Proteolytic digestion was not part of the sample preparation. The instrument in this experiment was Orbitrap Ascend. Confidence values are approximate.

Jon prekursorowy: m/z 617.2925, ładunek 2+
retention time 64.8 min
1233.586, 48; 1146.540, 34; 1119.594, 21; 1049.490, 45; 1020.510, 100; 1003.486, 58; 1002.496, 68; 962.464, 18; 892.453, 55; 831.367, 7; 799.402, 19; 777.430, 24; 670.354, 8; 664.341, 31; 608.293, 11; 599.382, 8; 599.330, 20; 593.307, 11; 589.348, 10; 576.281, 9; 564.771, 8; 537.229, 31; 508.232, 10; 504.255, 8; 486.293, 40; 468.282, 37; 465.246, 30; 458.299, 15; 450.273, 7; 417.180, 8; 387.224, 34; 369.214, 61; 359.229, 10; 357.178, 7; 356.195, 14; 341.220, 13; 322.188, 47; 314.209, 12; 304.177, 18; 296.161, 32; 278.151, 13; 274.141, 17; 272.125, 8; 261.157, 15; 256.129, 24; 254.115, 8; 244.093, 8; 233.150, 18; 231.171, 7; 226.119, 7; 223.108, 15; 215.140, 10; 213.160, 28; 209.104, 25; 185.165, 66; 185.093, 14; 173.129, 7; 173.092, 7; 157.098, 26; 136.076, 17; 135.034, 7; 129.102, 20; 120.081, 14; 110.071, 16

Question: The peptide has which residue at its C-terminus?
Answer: Leucine or isoleucine, L/I.

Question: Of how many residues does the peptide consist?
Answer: 11 residues in total.

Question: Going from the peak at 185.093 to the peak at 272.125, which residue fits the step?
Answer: Gap 87.032: serine (S), residue mass 87.032.

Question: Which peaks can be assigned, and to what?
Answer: 1233.586: precursor+ | 1049.490: y_9+ | 1146.540: y_10+ | 157.098: a_2+ | 799.402: y_7+ | 962.464: y_8+ | 136.076: immonium Y | 110.071: immonium H | 356.195: y_3+ | 185.093: b_2+ | 608.293: precursor-H2O++ | 508.232: b_9++ | 254.115: b_3-H2O+ | 417.180: b_4-H2O+ | 272.125: b_3+ | 564.771: y_10-H2O++ | 670.354: y_6+

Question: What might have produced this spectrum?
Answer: SPSYENSLHSL
Match confidence: 99%
Alternative assignments: none

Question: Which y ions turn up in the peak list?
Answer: y3, y6, y7, y8, y9 and y10.

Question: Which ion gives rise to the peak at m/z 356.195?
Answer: The ion at m/z 356.195 is y_3+, corresponding to the last 3 residues (HSL), charge 1+.

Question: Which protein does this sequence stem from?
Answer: Transcription factor 12 (TCF12, Q99081), residues 386 to 396.